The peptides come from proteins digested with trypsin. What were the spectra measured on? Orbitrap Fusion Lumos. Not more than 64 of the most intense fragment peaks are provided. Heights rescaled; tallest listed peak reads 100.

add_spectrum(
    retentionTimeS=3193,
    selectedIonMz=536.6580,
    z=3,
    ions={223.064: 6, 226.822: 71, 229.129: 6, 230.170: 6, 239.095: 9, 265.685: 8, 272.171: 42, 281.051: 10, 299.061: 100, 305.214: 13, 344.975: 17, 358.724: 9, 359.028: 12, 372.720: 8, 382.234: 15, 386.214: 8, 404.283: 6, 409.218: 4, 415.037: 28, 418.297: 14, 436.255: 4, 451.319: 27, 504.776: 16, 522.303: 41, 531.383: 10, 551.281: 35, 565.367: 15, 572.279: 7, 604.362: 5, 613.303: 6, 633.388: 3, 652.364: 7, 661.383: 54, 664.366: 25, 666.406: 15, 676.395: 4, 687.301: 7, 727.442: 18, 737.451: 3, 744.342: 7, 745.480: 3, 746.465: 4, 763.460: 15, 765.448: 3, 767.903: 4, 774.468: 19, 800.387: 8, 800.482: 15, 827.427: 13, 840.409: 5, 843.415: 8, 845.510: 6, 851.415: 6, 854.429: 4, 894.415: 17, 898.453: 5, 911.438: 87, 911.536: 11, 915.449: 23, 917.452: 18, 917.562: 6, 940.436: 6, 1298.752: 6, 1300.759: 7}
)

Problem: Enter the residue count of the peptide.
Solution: 10 amino acid residues.

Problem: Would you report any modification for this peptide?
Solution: Yes, list a TMTpro tag on the N-terminus and a TMTpro tag on K10.

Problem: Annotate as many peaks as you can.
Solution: y1 +K[TMTpro] (451.319), y2 +N (565.367), y3 +T (666.406), y4 +P (763.460), y4²⁺ (382.234), b1 +[TMTpro]-V (404.283), b3 +EA (604.362), b4 +G (661.383), b5 +I (774.468), b6 +A (845.510), a4 (633.388), tag ion (305.214)

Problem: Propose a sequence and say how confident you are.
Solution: [TMTpro]-VEAGIAPTNK[TMTpro]
Estimated confidence: confident

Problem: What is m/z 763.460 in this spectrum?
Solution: The peak at m/z 763.460 is y4: the last 4 residues (PTNK), charge 1+.

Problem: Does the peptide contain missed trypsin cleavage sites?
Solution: None present.

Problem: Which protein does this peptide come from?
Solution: Ribosomal-protein-alanine acetyltransferase (Bd2558, Q6MK55), residues 139 to 148.

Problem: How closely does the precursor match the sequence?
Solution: m/z (calc) = 536.6586; error = -1.1 ppm.